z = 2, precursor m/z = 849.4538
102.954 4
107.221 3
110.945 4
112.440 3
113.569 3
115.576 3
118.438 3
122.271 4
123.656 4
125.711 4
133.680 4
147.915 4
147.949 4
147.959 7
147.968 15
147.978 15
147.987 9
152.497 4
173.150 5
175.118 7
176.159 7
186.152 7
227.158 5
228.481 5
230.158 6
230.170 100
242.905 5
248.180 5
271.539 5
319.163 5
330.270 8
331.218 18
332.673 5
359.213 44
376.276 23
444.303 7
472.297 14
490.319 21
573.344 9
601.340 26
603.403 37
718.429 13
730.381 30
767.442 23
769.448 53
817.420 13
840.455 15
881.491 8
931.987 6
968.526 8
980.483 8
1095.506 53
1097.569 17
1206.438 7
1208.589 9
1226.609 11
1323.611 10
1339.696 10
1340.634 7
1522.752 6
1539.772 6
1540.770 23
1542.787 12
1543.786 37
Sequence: [TMT6plex]-ELEESYDLNK[TMT6plex], very high, 99%
Formula: C69[13C]8H122N14[15N]2O26
Calculated monoisotopic mass: 1696.8925 Da
Intensity explained: 58%
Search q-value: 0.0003
Observed mass: 1696.893 Da
Fragment annotation: y(1) (376.276), y(2) (490.319), y(3) (603.403), y(4) (718.429), y(5) (881.491), y(6) (968.526), y(7) (1097.569), y(8) (1226.609), y(9) (1339.696), b(1) (359.213), b(2) (472.297), b(3) (601.340), b(4) (730.381), b(5) (817.420), b(6) (980.483), b(7) (1095.506), b(8) (1208.589), a(1) (331.218), a(2) (444.303), a(3) (573.344), parent-H2O 2+ (840.455), intact tag (230.170)

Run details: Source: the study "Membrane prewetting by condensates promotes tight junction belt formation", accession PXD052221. The sample was obtained from Canis lupus familiaris. Experimental condition: strain: MDCK-II. Digestion was done with trypsin. Source instrument: Orbitrap Fusion Lumos.